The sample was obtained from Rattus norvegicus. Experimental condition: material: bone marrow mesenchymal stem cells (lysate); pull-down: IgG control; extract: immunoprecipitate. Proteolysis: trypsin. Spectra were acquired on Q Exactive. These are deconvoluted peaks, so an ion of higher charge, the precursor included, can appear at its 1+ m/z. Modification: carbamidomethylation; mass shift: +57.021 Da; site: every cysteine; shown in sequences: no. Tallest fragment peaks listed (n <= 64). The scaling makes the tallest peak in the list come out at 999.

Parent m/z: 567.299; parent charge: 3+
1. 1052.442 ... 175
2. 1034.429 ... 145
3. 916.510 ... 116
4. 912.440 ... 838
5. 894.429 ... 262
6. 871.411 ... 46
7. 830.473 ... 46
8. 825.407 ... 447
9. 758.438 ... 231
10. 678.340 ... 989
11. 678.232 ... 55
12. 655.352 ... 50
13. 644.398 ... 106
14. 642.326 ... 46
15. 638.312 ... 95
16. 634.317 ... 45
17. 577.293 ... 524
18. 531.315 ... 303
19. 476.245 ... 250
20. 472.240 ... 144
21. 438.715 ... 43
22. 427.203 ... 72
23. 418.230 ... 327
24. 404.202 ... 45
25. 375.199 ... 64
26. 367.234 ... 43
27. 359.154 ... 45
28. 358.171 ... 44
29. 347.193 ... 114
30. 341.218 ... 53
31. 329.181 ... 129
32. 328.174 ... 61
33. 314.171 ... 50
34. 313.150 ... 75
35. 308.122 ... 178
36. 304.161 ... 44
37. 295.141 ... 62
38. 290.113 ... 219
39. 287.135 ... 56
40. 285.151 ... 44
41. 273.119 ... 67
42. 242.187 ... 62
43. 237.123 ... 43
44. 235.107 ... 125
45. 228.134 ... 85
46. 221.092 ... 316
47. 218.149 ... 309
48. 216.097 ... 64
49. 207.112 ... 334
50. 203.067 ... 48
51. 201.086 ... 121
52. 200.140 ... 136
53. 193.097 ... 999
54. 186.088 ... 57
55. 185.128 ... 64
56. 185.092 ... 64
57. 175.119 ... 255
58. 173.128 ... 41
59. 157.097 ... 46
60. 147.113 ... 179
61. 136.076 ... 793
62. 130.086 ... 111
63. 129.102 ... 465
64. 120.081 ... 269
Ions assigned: 147.11 = y(1); 218.15 = y(2); 347.19 = y(3); 418.23 = y(4); 531.32 = y(5); 644.40 = y(6); 758.44 = y(7); 916.51 = y(9); 242.19 = b(2); 472.24 = b(4); 285.15 = b(5)^2; 871.41 = b(8); 129.10 = y(1)-H2O; 130.09 = y(1)-NH3; 200.14 = y(2)-H2O; 329.18 = y(3)-H2O; 638.31 = b(6)-H2O; 427.20 = b(8)-H2O^2; 273.12 = SAN internal; 287.14 = QSA internal; 295.14 = PSQ-H2O internal; 313.15 = PSQ internal; 314.17 = LAE internal; 341.22 = NLL internal; 359.15 = KDD internal
Candidate peptides:
  LKDDPSQSANLLAEAK (99%)
PTMs: none
Theoretical neutral mass: 1698.8788 Da
Share of listed intensity explained: 29%
Bonds covered: 12 of 15
Species: Staphylococcus aureus
Peptide ends: one end was not made by the enzyme
Residues the ladder does not order: L1-K2, S6-Q7